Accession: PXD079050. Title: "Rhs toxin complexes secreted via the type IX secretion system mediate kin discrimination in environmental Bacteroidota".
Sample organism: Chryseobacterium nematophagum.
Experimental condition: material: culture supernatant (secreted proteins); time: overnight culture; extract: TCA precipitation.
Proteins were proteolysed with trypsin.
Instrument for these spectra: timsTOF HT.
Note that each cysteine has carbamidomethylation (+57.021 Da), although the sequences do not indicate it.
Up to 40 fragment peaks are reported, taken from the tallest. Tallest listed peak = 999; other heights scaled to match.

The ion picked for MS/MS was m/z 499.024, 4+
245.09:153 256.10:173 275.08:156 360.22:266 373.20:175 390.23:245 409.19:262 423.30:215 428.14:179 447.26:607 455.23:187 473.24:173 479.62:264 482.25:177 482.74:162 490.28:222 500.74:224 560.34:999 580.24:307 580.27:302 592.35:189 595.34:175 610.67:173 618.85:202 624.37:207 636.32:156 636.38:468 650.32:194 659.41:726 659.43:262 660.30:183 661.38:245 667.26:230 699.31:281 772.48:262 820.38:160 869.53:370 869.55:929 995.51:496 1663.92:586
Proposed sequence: FFNVTNTGDKPLVLSNVK
Estimated confidence: 90%
Elemental formula: C91H145N23O27
Bonds covered: 7 of 17
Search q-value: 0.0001
Precursor neutral mass: 1992.067 Da
Annotated peaks: y3 (360.22), y4 (447.26), y5 (560.34), y6 (659.41), y7 (772.48), y8 (869.55), b3 (409.19), int(PLVL) (423.30), int(PLVLSN) (624.37)